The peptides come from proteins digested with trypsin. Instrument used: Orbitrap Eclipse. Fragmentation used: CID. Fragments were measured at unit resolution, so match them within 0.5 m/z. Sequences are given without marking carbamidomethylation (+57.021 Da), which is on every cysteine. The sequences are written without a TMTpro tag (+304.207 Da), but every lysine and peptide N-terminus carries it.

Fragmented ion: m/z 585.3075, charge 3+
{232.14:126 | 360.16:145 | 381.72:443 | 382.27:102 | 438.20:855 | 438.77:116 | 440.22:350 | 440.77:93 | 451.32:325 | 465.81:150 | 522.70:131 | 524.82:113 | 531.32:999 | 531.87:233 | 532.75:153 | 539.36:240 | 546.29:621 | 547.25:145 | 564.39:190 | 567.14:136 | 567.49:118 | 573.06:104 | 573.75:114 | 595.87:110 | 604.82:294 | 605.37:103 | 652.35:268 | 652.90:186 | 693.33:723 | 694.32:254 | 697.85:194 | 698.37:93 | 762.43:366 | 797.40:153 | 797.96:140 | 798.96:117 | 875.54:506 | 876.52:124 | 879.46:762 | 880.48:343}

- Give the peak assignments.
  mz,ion
232.14,y2
360.16,y3
546.29,y4
693.33,y5
879.46,y6
440.22,y6++
762.43,b5
875.54,b6
438.20,b6++
531.32,b7++
604.82,b8++
697.85,b9++
595.87,b8-H2O++
547.25,y4 isotope
694.32,y5 isotope
876.52,b6 isotope
880.48,y6 isotope

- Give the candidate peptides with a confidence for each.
  1. GTGNQLWFWQGR [0.99]

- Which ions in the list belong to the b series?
  b5, b6, b7, b8 and b9.